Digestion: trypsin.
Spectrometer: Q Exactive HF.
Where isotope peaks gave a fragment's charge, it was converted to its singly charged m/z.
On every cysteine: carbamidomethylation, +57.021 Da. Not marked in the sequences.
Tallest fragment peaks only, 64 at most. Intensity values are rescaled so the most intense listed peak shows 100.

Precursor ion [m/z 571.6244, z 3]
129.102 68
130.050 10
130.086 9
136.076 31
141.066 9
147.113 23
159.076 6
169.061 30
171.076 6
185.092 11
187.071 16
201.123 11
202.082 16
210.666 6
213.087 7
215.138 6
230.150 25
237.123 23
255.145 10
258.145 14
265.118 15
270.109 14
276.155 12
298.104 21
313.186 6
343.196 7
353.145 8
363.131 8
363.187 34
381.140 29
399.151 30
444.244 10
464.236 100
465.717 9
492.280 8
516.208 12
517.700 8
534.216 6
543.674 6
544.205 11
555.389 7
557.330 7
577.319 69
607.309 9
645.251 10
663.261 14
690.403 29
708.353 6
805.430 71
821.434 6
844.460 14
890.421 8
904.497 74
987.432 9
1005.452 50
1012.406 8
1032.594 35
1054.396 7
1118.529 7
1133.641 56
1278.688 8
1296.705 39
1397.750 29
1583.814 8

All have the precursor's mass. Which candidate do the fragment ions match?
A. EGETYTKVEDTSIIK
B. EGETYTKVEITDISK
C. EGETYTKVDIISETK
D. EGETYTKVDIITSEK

D - EGETYTKVDIITSEK. b and y ions matched to peaks: 9 for A, 9 for B, 12 for C and 14 for D.

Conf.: firm, 99%
Annotation: y1-H2O (129.102), y1-NH3 (130.086), immonium Y (136.076), y1 (147.113), a2 (159.076), b2-H2O (169.061), b2 (187.071), int IT (215.138), int TK (230.150), int TY-CO (237.123), y2-H2O (258.145), int TY (265.118), y2 (276.155), b3-H2O (298.104), int KVD (343.196), y3 (363.187), b4-H2O (399.151), y8-NH3++ (444.244), y4 (464.236), int YTKV (492.280), y5 (577.319), b6-H2O (663.261), y6 (690.403), y7 (805.430), b8-H2O (890.421), y8 (904.497), b9-H2O (1005.452), y9 (1032.594), b10-H2O (1118.529), y10 (1133.641), y11-H2O (1278.688), y11 (1296.705), y12 (1397.750), y14 (1583.814)